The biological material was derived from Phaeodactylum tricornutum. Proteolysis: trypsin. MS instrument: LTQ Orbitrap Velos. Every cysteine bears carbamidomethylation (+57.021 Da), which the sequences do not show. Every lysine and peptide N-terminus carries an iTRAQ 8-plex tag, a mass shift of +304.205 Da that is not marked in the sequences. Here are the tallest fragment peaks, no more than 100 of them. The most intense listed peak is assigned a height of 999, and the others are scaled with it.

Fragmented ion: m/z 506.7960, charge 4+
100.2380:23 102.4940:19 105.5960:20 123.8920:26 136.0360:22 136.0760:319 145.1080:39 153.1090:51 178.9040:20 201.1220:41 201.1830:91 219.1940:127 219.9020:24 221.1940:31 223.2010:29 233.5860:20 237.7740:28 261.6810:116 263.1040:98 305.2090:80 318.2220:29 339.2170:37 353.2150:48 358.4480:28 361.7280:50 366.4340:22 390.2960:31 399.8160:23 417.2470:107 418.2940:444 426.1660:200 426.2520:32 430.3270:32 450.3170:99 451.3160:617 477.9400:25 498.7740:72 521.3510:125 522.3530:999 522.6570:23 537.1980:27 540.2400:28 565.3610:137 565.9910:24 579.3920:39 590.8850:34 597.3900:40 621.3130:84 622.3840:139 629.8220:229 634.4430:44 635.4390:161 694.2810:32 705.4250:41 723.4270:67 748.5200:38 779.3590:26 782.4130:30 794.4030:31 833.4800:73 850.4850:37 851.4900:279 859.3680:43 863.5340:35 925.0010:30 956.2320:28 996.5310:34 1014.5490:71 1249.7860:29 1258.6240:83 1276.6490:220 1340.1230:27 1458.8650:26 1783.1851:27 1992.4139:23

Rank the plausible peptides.
LFGTQYFDLLAK (99%)

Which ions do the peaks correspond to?
451.3160 is y1, 522.3530 is y2, 261.6810 is y2++, 635.4390 is y3, 318.2220 is y3++, 748.5200 is y4, 863.5340 is y5, 418.2940 is b1, 565.3610 is b2, 622.3840 is b3, 723.4270 is b4, 851.4900 is b5, 1014.5490 is b6, 1276.6490 is b8, 705.4250 is b4-H2O, 833.4800 is b5-H2O, 996.5310 is b6-H2O, 1258.6240 is b8-H2O, 390.2960 is a1, 263.1040 is int(FD), 426.1660 is int(YFD), 540.2400 is int(TQYF), 136.0760 is imm(Y), 305.2090 is whole tag

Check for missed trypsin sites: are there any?
No, none.